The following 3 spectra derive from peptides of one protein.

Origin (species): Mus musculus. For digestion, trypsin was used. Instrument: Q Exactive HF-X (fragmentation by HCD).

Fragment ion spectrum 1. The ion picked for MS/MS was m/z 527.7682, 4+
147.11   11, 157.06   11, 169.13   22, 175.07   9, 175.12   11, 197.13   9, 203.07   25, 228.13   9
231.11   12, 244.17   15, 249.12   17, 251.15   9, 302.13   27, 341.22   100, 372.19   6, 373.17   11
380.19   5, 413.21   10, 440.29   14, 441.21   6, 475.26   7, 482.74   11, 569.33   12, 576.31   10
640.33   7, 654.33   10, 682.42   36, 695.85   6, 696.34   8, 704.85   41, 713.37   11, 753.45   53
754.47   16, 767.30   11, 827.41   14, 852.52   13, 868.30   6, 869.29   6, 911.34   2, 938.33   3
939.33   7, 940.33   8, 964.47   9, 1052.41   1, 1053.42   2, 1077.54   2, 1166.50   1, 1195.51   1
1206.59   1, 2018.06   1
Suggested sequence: EFLNPVTTEIHNHTTAQR
Confidence in the match: 99%
Assignments:
175.12  y1
249.12  a2
372.19  b3-H2O
380.19  EIH internal
475.26  y4
482.74  y8²⁺
576.31  y5
654.33  y11²⁺
695.85  y12-H2O²⁺
696.34  y6-NH3
704.85  y12²⁺
713.37  y6
827.41  y7
964.47  y8
1077.54  y9
1206.59  y10
Likely interfering peptide: SDVALEVPPK, charge 2, m/z 527.79; its peaks: y1 147.11, b2 203.07, y2 244.17, b3 302.13, y3 341.22, b4 373.17, y4 440.29, y5 569.33, y6 682.42, y7 753.45, y8 852.52

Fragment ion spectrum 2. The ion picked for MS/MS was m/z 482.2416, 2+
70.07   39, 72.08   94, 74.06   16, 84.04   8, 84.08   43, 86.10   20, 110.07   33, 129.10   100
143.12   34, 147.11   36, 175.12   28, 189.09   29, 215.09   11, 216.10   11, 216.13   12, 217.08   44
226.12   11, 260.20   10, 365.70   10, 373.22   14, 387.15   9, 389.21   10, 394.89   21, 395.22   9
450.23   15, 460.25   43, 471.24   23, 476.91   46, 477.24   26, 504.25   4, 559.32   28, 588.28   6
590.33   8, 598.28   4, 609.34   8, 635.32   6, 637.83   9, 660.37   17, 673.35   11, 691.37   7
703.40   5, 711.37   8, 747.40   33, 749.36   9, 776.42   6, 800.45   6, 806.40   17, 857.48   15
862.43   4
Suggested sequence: TDSTVSPTR
Confidence in the match: 99%
Assignments:
70.07  P immonium
72.08  V immonium
74.06  a1
175.12  y1
189.09  a2
217.08  b2
373.22  y3
387.15  b4-H2O
460.25  y4
559.32  y5
660.37  y6
747.40  y7
862.43  y8

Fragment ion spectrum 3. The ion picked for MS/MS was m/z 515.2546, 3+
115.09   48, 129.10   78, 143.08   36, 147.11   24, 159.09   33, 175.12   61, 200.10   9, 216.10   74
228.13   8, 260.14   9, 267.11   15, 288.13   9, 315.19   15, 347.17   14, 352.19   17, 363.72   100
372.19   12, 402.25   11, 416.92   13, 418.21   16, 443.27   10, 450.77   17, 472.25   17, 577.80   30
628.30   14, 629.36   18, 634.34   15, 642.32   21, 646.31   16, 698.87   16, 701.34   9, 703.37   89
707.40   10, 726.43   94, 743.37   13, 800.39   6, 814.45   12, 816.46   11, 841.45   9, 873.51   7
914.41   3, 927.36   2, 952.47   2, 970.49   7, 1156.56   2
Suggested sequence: AASGTWEDPPTKQR
Confidence in the match: 99%
Assignments:
115.09  a2
143.08  b2
159.09  W immonium
175.12  y1
216.10  ASG internal
260.14  TW-CO internal
288.13  TW internal
315.19  y5²⁺
363.72  y6²⁺
629.36  y5
701.34  y12²⁺
726.43  y6
841.45  y7
952.47  y8-H2O
970.49  y8
1156.56  y9
Likely interfering peptide: HEYQANGPEDLNR, charge 3, m/z 514.90; its peaks: b2 267.11, y3 402.25, y5 646.31, y6 743.37, y7 800.39

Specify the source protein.
Zinc finger protein 646 (Zfp646, Q6NV66).